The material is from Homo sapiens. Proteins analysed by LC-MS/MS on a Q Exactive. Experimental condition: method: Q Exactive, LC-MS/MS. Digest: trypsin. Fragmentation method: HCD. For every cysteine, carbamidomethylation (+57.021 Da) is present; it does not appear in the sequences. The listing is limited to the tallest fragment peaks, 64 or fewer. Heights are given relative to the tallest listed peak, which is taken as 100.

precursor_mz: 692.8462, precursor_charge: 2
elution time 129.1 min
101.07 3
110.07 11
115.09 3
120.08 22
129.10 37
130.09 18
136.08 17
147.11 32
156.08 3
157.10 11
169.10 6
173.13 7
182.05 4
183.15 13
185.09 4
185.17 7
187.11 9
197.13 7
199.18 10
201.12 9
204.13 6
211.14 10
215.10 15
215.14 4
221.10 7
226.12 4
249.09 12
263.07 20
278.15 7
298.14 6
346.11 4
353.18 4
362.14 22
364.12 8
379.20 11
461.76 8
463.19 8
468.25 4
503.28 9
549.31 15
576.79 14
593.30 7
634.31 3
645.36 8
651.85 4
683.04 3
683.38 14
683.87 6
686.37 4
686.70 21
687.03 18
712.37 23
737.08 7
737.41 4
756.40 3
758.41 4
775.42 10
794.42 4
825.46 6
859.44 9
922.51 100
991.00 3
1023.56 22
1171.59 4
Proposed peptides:
- VDM[+15.9949]TPIYGLTMK - 0.99
Chemical formula: C61H101N13O19S2
Neutral mass: 1383.678 Da
Identified fragments: 129.10 is y1-18, 130.09 is y1-17, 136.08 is immonium Y, 147.11 is y1, 183.15 is internal PI-28, 187.11 is a2, 197.13 is internal LT-18, 211.14 is internal PI, 215.10 is b2, 215.14 is internal LT, 221.10 is internal M[+15.9949]T-28, 249.09 is internal M[+15.9949]T, 263.07 is internal DM[+15.9949], 278.15 is y2, 298.14 is b3-64, 346.11 is internal DM[+15.9949]T-18, 362.14 is b3, 364.12 is internal DM[+15.9949]T, 379.20 is y3, 461.76 is y8^2, 463.19 is b4, 503.28 is y9-18^2, 549.31 is y5, 634.31 is y11-18^2, 645.36 is internal PIYGLT, 712.37 is y6, 922.51 is y8, 1023.56 is y9